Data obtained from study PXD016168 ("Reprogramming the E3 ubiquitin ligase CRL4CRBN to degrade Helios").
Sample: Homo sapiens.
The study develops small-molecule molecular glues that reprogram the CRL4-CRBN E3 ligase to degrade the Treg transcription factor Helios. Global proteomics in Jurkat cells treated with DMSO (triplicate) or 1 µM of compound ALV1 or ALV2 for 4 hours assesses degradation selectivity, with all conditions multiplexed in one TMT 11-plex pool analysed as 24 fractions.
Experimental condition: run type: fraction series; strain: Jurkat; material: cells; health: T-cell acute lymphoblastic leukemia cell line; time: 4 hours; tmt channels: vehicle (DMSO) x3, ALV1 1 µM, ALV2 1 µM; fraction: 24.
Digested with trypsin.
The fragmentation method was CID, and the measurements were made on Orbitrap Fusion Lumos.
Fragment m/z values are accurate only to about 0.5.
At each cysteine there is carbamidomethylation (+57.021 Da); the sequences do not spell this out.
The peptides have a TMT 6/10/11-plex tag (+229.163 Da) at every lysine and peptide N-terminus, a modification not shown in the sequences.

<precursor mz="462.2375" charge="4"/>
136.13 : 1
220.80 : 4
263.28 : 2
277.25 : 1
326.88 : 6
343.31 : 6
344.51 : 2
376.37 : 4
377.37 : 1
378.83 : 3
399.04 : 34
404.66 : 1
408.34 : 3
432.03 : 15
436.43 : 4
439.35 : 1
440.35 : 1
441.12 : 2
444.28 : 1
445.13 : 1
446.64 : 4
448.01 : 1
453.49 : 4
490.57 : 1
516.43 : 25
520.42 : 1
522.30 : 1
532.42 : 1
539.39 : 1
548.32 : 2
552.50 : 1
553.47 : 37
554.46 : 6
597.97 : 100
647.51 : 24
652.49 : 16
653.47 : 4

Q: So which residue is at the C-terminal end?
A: Arginine (R)

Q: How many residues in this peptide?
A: It has 13 residues.

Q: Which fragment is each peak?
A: y6++ = 378.83, y7++ = 436.43, y8++ = 516.43, y9++ = 597.97, y10++ = 647.51, y10+++ = 432.03, b1 = 343.31, b3 = 553.47, b4 = 652.49, y3 or y9+++ = 399.04, b3 M+1 = 554.46, b4 M+1 = 653.47

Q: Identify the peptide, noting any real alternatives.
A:
* LPLVYCDYHGHSR [99%]